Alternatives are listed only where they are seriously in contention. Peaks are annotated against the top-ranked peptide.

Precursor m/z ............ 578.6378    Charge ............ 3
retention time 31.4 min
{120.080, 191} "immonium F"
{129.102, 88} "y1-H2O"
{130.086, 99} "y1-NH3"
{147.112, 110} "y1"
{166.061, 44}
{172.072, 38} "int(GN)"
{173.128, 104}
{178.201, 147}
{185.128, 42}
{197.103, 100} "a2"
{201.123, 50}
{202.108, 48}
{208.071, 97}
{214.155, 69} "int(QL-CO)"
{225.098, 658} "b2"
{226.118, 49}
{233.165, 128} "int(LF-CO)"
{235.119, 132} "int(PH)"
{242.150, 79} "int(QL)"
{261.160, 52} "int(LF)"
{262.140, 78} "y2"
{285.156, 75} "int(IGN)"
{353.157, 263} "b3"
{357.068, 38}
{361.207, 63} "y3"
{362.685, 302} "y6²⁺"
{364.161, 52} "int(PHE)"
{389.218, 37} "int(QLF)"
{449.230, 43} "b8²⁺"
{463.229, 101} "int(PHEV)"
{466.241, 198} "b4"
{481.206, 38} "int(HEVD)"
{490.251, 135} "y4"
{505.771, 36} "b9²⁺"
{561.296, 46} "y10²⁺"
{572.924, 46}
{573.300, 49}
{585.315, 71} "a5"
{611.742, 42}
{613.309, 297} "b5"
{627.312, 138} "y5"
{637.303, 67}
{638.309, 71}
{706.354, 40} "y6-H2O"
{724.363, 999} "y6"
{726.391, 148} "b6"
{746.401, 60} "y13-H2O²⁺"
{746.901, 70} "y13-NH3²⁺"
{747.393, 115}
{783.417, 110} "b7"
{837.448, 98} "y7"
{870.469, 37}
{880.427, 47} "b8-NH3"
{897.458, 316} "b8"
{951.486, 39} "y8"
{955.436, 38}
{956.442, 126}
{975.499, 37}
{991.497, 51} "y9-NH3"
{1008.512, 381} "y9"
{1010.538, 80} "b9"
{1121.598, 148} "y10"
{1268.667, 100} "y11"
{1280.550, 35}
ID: SHQLFIGNLPHEVDK
Match probability: 99%
Other possibilities: n/a
Modified residues: none; Elemental formula: C78H120N22O23; Calculated monoisotopic mass: 1732.8897 Da; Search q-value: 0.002; Termini: one end was not made by the enzyme; Order taken from the database: S1-H2

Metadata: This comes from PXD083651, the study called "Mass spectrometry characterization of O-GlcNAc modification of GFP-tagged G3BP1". The study's record names Homo sapiens and Rattus norvegicus. Sample details: strain: H9c2; material: cardiomyoblast cells, GFP-Trap eluate gel band; genotype: overexpression of human EGFP-G3BP1 (adenovirus); dose: MOI 50; time: 24 h after transduction; medium: DMEM with 10% fetal bovine serum; extract: GFP-Trap pull-down, in-gel trypsin digest; fraction: gel bands a-b (~79 kDa doublet). The digestion used trypsin. The instrument was Orbitrap Fusion Lumos, and the fragmentation method was HCD.